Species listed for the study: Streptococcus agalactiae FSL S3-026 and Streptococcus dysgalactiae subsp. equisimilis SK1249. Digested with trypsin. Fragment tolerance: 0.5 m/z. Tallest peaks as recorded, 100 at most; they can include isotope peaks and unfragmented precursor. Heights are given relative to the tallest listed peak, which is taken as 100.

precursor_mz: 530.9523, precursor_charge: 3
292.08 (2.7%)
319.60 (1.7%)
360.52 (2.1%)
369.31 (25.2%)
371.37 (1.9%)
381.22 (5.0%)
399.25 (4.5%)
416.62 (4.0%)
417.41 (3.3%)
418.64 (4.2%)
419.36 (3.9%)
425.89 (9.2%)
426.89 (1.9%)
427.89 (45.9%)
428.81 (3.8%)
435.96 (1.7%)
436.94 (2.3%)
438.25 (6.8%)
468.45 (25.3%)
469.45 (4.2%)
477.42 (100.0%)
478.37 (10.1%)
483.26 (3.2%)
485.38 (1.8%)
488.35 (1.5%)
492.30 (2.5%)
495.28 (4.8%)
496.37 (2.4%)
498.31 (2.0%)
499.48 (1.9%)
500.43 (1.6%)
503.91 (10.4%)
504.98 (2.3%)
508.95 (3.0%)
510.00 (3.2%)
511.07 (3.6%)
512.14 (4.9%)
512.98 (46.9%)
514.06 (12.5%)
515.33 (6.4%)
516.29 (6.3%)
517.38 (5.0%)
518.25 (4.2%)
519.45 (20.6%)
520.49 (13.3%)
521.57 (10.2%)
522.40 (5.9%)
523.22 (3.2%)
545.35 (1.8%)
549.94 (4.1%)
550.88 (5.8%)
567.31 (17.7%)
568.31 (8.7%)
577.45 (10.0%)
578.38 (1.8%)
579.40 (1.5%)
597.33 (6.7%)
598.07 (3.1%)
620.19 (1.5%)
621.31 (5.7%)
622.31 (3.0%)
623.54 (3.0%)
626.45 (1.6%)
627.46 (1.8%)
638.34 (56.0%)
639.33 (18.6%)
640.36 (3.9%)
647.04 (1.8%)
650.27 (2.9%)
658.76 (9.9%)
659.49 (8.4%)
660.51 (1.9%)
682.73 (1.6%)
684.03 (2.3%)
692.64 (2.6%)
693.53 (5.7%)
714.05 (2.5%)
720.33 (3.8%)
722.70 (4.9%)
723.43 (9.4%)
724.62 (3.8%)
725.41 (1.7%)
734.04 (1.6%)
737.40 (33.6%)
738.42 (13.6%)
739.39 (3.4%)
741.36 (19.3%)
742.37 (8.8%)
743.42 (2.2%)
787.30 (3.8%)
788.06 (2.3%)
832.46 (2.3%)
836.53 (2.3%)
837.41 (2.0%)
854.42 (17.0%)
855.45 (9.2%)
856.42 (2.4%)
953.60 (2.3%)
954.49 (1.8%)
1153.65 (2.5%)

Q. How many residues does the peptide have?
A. The peptide is 14 residues long.

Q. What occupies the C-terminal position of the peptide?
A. Residue: lysine (K).

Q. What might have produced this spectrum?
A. QVAVDLDIVAEYQK
Confidence: high, 99%
Next best: none

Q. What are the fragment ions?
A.
- 438.25: y3
- 567.31: y4
- 638.34: y5
- 737.40: y6
- 369.31: y6²⁺
- 425.89: y7²⁺
- 483.26: y8²⁺
- 597.33: y10²⁺
- 741.36: b7
- 854.42: b8
- 427.89: b8²⁺
- 953.60: b9
- 477.42: b9²⁺
- 512.98: b10²⁺
- 1153.65: b11
- 577.45: b11²⁺
- 658.76: b12²⁺
- 621.31: y5-NH3
- 720.33: y6-NH3
- 832.46: y7-H2O
- 381.22: b4-NH3
- 495.28: b5-H2O
- 468.45: b9-H2O²⁺
- 503.91: b10-H2O²⁺
- 568.31: y4 13C
- 622.31: y5-NH3 13C
- 639.33: y5 13C
- 738.42: y6 13C
- 742.37: b7 13C
- 855.45: b8 13C
- 954.49: b9 13C

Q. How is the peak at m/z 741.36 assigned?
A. What appears at m/z 741.36 is b7, namely the first 7 residues (QVAVDLD), charge 1+.

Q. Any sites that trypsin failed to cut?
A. No.

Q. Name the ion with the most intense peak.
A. The signal at m/z 477.42 corresponds to b9²⁺, namely the first 9 residues (QVAVDLDIV), charge 2+.

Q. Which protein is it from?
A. Stress response regulator gls24 homolog (C4618_04265, A0A0H1T8Q7, Streptococcus agalactiae), residues 76 to 89; the same sequence is also encoded elsewhere (other genes: 4).